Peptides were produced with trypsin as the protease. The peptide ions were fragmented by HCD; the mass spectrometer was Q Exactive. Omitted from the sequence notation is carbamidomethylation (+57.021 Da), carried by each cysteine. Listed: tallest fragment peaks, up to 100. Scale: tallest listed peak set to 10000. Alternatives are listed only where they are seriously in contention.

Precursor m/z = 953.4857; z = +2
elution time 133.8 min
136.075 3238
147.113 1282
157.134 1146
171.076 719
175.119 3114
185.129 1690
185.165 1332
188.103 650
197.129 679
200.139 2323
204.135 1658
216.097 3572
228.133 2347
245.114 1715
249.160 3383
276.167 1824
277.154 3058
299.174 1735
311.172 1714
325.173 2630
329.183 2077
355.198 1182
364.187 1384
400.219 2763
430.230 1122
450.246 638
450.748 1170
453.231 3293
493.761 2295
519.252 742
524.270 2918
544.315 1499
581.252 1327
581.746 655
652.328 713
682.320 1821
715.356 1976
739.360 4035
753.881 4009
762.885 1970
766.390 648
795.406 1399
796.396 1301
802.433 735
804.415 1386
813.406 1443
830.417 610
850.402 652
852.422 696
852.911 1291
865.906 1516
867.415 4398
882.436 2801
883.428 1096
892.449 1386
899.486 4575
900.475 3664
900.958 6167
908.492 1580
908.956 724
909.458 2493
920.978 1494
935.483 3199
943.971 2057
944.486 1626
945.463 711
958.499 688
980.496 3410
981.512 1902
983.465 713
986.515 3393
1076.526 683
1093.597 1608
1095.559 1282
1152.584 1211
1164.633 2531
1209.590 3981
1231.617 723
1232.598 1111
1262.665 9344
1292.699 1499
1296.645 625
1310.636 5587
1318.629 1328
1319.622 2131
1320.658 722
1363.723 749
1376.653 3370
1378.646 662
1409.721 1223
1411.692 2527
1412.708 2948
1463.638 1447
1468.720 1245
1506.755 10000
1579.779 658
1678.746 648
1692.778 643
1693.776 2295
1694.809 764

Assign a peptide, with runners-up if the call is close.
1. ALNTPVTGGNVSLYNETR (near certain)

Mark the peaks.
y14 = 1506.755; y12 = 1310.636; y14 2+ = 753.881; y11 = 1209.590; TGG internal = 216.097; immonium Y = 136.075; y1 = 175.119; y7 = 882.436; b4 = 400.219; y17-NH3 2+ = 909.458; LNT internal = 329.183; y8 = 981.512; y2 = 276.167; y5 = 682.320; b3 = 299.174; LNT-H2O internal = 311.172; b2 = 185.129; precursor-H2O 2+ = 944.486; y6 = 795.406; y15 2+ = 804.415; SLY internal = 364.187; y16-NH3 2+ = 852.911; y9 = 1095.559; y13 = 1409.721; y10 = 1152.584; PVTG internal = 355.198; a2 = 157.134; y4 = 519.252; y17-H2O 2+ = 908.956; y16-H2O 2+ = 852.422

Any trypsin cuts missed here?
There are none.

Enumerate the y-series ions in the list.
y1, y2, y4, y5, y6, y7, y8, y9, y10, y11, y12, y13, y14 and y15.